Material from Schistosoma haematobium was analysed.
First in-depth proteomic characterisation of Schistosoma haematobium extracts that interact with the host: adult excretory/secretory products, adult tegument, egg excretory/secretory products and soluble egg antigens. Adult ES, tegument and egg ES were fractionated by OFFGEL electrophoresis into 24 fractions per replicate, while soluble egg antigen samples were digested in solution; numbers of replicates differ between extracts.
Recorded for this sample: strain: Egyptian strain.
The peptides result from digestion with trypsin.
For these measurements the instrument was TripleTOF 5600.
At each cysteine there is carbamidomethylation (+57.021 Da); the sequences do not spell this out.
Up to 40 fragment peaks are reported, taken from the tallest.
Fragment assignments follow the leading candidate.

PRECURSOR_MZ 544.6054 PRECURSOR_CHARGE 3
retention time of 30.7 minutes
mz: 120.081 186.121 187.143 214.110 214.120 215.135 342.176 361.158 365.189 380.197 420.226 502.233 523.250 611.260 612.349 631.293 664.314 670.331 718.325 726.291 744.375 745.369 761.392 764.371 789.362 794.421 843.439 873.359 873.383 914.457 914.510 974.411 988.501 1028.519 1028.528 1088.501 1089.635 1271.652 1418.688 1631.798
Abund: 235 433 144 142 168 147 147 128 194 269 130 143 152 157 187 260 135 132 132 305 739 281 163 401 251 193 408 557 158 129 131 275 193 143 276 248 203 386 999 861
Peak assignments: 365.189 -> y3 +MSK; 631.293 -> y5 +EH; 744.375 -> y6 +L; 843.439 -> y7 +V; 1028.519 -> y9 +NA; 1271.652 -> y12 +SGV; 1418.688 -> y13 +M[Oxidation]; 214.120 -> b2 +NV; 361.158 -> b3 +M[Oxidation]; 718.325 -> b7; 789.362 -> b8 +A; 1631.798 -> p; 380.197 -> internal-LEH
Best match: NVM[Oxidation]SGVNAVLEHMSK (99%)
PTMs: oxidation on M3; Chemical formula: C67H114N20O23S2; Calculated mass: 1630.7807 Da; Bonds covered: 8 of 14; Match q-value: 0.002; Protein: Glucose-6-phosphate isomerase (MS3_00010312, A0A922LMY1); Protein's organism: Schistosoma haematobium